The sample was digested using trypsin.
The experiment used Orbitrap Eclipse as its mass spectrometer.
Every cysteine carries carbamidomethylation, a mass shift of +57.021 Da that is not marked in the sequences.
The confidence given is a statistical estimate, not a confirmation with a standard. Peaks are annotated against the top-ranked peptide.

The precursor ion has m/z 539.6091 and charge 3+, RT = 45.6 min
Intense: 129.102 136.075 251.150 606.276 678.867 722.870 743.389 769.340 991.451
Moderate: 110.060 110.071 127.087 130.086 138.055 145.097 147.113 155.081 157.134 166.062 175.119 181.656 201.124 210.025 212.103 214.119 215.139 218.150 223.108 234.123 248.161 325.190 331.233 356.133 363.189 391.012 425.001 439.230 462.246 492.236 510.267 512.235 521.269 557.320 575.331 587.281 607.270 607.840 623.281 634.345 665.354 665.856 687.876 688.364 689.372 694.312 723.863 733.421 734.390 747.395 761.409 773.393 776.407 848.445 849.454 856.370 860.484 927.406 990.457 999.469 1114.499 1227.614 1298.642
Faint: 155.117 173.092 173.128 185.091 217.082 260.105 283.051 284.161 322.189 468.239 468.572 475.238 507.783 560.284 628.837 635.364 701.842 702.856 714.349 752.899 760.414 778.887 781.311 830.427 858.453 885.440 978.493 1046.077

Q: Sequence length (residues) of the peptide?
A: It has 15 residues.

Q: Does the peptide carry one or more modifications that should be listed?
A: No, none.

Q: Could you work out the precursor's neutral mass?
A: Result 1615.805 Da; calc: (m/z − 1.00728) × 3.

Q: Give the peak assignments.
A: 722.870 y13++ | 743.389 y7-H2O | 129.102 y1-H2O | 665.856 y12++ iso1 | 665.354 y12++ | 773.393 y14++ | 145.097 a2 | 147.113 y1 | 218.150 y2 | 607.840 y11++ | 130.086 y1-NH3 | 331.233 y3 | 557.320 y10++ | 201.124 y2-NH3 | 155.081 b2-H2O | 761.409 y7 | 173.092 b2 | 507.783 y9++ | 858.453 y8 | 714.349 y13-NH3++

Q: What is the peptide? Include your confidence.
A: ATDDTVRPTEAELAK
P(correct): 0.99
Probably mixed in: IHPNINASYNEDTK (3+), giving 248.161 y2 | 251.150 b2 | 363.189 y3 | 462.246 b4 | 575.331 b5 | 606.276 y5 | 689.372 b6 | 760.414 b7 | 769.340 y6 | 856.370 y7 | 927.406 y8